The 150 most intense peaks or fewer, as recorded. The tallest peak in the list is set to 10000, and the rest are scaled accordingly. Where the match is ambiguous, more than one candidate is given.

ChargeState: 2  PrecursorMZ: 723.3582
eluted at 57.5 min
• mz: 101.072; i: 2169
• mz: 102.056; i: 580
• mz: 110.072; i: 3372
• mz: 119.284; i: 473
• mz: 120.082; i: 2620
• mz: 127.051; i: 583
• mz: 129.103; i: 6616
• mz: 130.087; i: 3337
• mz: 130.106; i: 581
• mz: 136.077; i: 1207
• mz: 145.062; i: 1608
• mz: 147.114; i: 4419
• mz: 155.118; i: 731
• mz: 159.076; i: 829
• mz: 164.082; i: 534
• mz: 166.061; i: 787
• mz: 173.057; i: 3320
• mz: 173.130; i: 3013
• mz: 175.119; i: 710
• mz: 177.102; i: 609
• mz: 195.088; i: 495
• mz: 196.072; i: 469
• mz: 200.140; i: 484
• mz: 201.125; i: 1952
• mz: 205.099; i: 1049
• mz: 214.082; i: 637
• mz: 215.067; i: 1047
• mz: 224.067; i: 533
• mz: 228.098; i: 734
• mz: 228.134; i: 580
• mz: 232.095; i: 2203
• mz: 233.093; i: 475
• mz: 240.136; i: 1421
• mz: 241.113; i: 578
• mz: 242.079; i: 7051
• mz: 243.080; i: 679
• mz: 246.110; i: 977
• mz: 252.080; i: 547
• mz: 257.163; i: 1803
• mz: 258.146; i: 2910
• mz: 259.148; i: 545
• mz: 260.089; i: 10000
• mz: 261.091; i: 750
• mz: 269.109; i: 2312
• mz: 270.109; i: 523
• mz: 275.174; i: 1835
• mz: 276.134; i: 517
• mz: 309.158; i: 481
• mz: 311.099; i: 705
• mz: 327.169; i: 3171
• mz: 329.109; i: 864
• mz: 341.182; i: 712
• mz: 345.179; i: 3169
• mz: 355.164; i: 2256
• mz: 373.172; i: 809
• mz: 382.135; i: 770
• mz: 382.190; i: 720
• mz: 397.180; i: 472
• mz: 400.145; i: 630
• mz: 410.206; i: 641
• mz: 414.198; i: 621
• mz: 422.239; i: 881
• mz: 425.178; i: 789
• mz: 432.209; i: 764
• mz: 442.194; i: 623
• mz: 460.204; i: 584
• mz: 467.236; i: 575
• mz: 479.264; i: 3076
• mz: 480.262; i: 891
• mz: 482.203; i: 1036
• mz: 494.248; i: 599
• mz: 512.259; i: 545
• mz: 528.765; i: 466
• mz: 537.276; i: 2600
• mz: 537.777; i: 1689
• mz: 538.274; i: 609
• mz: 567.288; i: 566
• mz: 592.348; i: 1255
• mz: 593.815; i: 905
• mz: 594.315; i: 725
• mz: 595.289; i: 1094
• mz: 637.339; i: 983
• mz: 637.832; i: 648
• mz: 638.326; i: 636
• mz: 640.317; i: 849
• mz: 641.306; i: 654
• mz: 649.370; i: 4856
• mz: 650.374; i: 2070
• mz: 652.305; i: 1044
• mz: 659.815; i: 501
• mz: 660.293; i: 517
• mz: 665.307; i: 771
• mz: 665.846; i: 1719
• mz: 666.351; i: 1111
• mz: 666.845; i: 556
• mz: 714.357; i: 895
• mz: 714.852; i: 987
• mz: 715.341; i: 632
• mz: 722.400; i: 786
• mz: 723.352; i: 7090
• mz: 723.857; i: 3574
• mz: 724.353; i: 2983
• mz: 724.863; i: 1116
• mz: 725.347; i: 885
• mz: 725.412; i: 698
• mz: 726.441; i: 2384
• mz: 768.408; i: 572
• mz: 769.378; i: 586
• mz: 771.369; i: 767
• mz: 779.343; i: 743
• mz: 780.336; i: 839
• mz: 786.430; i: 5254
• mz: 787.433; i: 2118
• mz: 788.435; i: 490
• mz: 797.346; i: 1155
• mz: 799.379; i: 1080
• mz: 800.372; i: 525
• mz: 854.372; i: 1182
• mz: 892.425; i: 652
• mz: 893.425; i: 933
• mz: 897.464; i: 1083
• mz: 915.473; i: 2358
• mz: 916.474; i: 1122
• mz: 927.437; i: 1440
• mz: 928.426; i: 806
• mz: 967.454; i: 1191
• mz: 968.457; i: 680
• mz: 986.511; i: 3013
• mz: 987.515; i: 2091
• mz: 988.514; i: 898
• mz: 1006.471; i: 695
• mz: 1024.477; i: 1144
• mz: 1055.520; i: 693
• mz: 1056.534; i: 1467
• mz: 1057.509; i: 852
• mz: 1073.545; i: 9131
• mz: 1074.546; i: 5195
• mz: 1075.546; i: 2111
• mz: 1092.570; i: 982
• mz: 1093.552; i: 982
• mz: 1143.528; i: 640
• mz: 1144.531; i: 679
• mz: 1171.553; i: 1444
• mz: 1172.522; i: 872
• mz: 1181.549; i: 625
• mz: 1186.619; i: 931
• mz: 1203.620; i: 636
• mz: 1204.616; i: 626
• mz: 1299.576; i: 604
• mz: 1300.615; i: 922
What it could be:
#1 N[Deamidated]GSISAEHGLGFQK | high, 99%
Modified residues: deamidation on N1
Formula: C62H96N18O22
Share of listed intensity explained: 66%
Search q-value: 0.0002
Protein's organism: Candida albicans
Neutral mass: 1444.702 Da
Fragment ions: y1 at 147.11 | y2 at 275.17 | y3 at 422.24 | y4 at 479.26 | y5 at 592.35 | y6 at 649.37 | y7 at 786.43 | y8 at 915.47 | y9 at 986.51 | y10 at 1073.55 | y10^2 at 537.28 | y11 at 1186.62 | y11^2 at 593.82 | y12^2 at 637.34 | y13^2 at 665.85 | b2 at 173.06 | b3 at 260.09 | b4 at 373.17 | b5 at 460.20 | b7 at 660.29 | b8 at 797.35 | b9 at 854.37 | b10 at 967.45 | b11 at 1024.48 | b12 at 1171.55 | y1-18 at 129.10 | y1-17 at 130.09 | y2-18 at 257.16 | y2-17 at 258.15 | y8-18 at 897.46 | y10-17^2 at 528.77 | b3-18 at 242.08 | b4-18 at 355.16 | b5-18 at 442.19 | b8-18 at 779.34 | b11-18 at 1006.47 | b13-18^2 at 641.31 | a2 at 145.06 | a3 at 232.10 | a4 at 345.18 | a5 at 432.21 | prec-18^2 at 714.36 | prec-17^2 at 714.85 | SA internal at 159.08 | SI-28 internal at 173.13 | GF-28 internal at 177.10 | HG internal at 195.09 | SI internal at 201.13 | GF internal at 205.10 | GLG internal at 228.13 | FQ internal at 276.13 | SAEH internal at 425.18 | immonium Q at 101.07 | immonium E at 102.06 | immonium H at 110.07 | immonium F at 120.08 | y1-18 13C at 130.11 | b3-18 13C at 243.08 | y2-17 13C at 259.15 | b3 13C at 261.09 | y10^2 13C at 537.78 | y10^2 13C2 at 538.27 | y11^2 13C at 594.32 | y6 13C at 650.37 | y13^2 13C at 666.35 | y7 13C at 787.43 | y7 13C2 at 788.44 | y8 13C at 916.47 | b10 13C at 968.46 | y9 13C at 987.52 | y9 13C2 at 988.51 | y10 13C at 1074.55 | y10 13C2 at 1075.55

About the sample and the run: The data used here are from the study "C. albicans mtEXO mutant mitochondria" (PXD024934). Sample organism: Candida albicans. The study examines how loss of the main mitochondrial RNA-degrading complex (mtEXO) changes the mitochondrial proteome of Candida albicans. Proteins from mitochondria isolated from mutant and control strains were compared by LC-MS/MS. Sample conditions: material: isolated mitochondria; extract: FASP trypsin digest. Proteolytic enzyme: trypsin. MS2 spectra: HCD, acquired on LTQ Orbitrap Elite.